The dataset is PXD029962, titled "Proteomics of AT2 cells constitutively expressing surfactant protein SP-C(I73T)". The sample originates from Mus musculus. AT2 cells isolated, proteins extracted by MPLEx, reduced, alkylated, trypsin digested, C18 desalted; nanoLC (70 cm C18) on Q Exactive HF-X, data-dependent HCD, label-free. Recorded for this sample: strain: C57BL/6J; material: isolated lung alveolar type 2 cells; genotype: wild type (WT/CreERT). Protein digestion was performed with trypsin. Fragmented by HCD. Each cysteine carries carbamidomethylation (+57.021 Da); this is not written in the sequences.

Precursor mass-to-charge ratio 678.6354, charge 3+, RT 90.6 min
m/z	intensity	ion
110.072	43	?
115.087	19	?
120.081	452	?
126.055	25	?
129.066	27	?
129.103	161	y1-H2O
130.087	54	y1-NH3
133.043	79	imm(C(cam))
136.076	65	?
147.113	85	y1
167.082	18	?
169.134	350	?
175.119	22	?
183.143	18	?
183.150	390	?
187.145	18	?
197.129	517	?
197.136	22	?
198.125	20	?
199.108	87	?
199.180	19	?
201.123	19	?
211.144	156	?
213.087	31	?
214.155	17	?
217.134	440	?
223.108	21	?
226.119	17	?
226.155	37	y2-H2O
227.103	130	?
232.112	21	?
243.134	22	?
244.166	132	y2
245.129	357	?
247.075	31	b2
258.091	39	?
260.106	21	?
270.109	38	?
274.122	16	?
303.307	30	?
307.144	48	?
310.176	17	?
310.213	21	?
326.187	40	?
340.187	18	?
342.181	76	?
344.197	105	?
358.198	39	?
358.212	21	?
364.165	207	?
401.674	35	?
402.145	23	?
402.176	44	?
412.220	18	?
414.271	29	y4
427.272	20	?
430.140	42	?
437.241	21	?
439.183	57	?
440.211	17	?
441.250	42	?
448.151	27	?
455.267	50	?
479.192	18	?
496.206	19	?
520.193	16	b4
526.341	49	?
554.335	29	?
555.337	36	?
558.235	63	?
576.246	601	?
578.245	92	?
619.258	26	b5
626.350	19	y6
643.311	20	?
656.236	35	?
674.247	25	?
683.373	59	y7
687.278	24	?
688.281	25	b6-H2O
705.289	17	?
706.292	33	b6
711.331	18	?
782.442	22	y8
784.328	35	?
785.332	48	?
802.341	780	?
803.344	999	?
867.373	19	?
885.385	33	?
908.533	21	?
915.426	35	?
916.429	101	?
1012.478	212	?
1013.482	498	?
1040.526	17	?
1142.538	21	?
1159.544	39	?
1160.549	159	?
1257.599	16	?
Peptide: MDICVSECPCVGPDGLPK
Certainty: 90%
Other contenders: nothing close
Elemental formula: C83H136N22O29S4
Mass error: +5.8 ppm
Share of listed intensity explained: 9%
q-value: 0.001
Protein match: Mucin-2 (Muc5b, E9Q5I3)
Organism: Mus musculus
Measured neutral mass: 2032.884 Da
Residues the ladder does not order: M1-D2, I3-C4, E7-C10, P13-D14, G15-L16
Another precursor seems to contribute: VPFPIPEPDGCK, 2+, precursor 678.34. Ions: b2 (197.129), y2 (307.144), b3 (344.197), y3 (364.165), b4 (441.250), y4 (479.192), b5 (554.335), y5 (576.246), y6 (705.289), y7 (802.341), y8 (915.426), y9 (1012.478), y10 (1159.544)